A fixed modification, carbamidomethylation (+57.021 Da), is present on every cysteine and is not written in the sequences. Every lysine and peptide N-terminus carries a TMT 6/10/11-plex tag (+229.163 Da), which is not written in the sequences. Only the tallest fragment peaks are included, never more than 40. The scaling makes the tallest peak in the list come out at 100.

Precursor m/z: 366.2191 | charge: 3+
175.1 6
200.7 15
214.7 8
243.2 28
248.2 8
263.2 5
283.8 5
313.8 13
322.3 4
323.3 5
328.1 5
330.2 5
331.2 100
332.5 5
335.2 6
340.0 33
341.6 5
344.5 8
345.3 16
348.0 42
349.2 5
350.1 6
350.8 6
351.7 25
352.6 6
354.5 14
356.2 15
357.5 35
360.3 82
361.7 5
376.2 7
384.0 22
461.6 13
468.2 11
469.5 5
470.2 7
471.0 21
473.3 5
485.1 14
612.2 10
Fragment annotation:
  175.1 y1
  485.1 y4
  243.2 y4^2+
  335.2 y6^2+
  612.2 b4
  461.6 b7^2+
  468.2 y4-17
  331.2 y2 or b1
  384.0 y7^2+ or b6^2+
  360.3 precursor-18^3+
Suggested sequence: TPPSPGRR
Confidence: high, 95%
Not ruled out: -
Theoretical neutral mass: 1095.6352 Da | Mass error: +0.3 ppm | Explained intensity: 46% | Protein: Protein C-mannosyl-transferase DPY19L1 (Dpy19l1, A6X919) | Taxon: Mus musculus | Neutral mass: 1095.635 Da

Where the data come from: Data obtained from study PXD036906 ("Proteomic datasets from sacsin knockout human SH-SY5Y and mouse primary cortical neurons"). The analysed material came from Mus musculus. Proteolytic enzyme: trypsin. Ions fragmented via CID. Fragment m/z values are accurate only to about 0.5.